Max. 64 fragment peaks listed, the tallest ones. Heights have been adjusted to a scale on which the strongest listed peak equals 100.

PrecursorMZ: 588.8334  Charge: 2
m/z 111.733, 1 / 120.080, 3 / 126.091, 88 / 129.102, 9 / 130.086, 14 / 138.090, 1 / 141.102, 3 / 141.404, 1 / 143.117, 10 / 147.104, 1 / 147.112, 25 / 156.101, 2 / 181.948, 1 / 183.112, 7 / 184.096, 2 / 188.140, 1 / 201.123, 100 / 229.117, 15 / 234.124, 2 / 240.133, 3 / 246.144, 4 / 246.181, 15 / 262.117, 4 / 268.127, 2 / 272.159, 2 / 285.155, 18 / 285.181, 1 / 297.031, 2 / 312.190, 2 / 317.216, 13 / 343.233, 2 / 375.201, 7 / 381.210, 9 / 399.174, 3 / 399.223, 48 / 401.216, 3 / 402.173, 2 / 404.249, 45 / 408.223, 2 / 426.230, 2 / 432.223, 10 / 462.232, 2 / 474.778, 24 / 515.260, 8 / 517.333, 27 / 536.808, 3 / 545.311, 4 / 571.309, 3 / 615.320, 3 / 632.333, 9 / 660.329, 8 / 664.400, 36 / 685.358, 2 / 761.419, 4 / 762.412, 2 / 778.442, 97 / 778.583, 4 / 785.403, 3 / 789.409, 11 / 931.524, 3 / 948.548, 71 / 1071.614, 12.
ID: DLK[Acetyl]NFLSAVK 99%
Modifications: acetylation on K3
Formula: C54H89N13O16
Calculated mass: 1175.6550 Da
Precursor error: -2.4 ppm
Share of listed intensity explained: 87%
Bonds covered: 8 of 9
Protein: Bridging integrator 2 (BIN2, Q9UBW5)
Organism: Homo sapiens
Stretches of unproven order: D1-L2
Annotated peaks: 120.080 (imm. F), 126.091 (imm. K(ac)-NH3), 129.102 (y1-H2O), 130.086 (y1-NH3), 143.117 (imm. K(ac)), 147.112 (y1), 201.123 (a2), 229.117 (b2), 234.124 (internal NF-CO), 246.181 (y2), 262.117 (internal NF), 272.159 (internal LSA), 285.155 (internal K[Acetyl]N), 317.216 (y3), 375.201 (internal NFL), 381.210 (b3-H2O), 399.223 (b3), 404.249 (y4), 432.223 (internal K[Acetyl]NF), 462.232 (internal NFLS), 474.778 (y8++), 517.333 (y5), 632.333 (a5), 660.329 (b5), 664.400 (y6), 761.419 (y7-NH3), 778.442 (y7), 931.524 (y8-NH3), 948.548 (y8)

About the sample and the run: The sample was taken from Homo sapiens. The enzyme used for digestion was trypsin. Spectra were acquired by HCD fragmentation.